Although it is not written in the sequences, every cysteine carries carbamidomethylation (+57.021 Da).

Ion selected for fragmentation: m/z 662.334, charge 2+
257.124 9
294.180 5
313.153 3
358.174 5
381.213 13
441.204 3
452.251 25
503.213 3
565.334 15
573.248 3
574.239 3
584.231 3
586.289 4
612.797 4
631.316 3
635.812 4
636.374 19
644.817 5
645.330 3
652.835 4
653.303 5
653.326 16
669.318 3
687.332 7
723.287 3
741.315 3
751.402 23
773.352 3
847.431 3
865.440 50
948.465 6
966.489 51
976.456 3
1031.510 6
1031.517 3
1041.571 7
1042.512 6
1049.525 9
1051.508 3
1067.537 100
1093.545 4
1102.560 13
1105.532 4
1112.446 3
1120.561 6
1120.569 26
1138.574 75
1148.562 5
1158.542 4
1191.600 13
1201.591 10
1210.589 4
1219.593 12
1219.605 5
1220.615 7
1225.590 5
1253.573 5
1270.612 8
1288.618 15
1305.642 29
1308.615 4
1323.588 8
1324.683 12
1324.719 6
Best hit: NAATTNDAIASFK
Assignment confidence: 99%
Modifications: none | Molecular formula: C56H90N16O21 | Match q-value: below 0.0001
Marked peaks:
257.124 9 b3
294.180 5 y2
313.153 3 unassigned
358.174 5 b4
381.213 13 y3
441.204 3 b5-H2O
452.251 25 y4
503.213 3 unassigned
565.334 15 y5
573.248 3 unassigned
574.239 3 unassigned
584.231 3 unassigned
586.289 4 unassigned
612.797 4 unassigned
631.316 3 unassigned
635.812 4 unassigned
636.374 19 y6
644.817 5 unassigned
645.330 3 unassigned
652.835 4 unassigned
653.303 5 unassigned
653.326 16 parent-H2O++
669.318 3 unassigned
687.332 7 unassigned
723.287 3 unassigned
741.315 3 b8-H2O
751.402 23 y7
773.352 3 unassigned
847.431 3 y8-H2O
865.440 50 y8
948.465 6 unassigned
966.489 51 y9
976.456 3 unassigned
1031.510 6 unassigned
1031.517 3 unassigned
1041.571 7 unassigned
1042.512 6 unassigned
1049.525 9 y10-H2O
1051.508 3 unassigned
1067.537 100 y10
1093.545 4 unassigned
1102.560 13 unassigned
1105.532 4 unassigned
1112.446 3 unassigned
1120.561 6 y11-H2O
1120.569 26 unassigned
1138.574 75 y11
1148.562 5 unassigned
1158.542 4 unassigned
1191.600 13 y12-H2O
1201.591 10 unassigned
1210.589 4 unassigned
1219.593 12 unassigned
1219.605 5 unassigned
1220.615 7 unassigned
1225.590 5 unassigned
1253.573 5 unassigned
1270.612 8 unassigned
1288.618 15 unassigned
1305.642 29 unassigned
1308.615 4 unassigned
1323.588 8 unassigned
1324.683 12 unassigned
1324.719 6 unassigned

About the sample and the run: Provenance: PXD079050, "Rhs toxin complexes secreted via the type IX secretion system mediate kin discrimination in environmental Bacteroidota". Species sampled: Chryseobacterium nematophagum. Sample details: material: culture supernatant (secreted proteins); time: overnight culture; extract: TCA precipitation. The digesting enzyme was trypsin. The data come from timsTOF HT.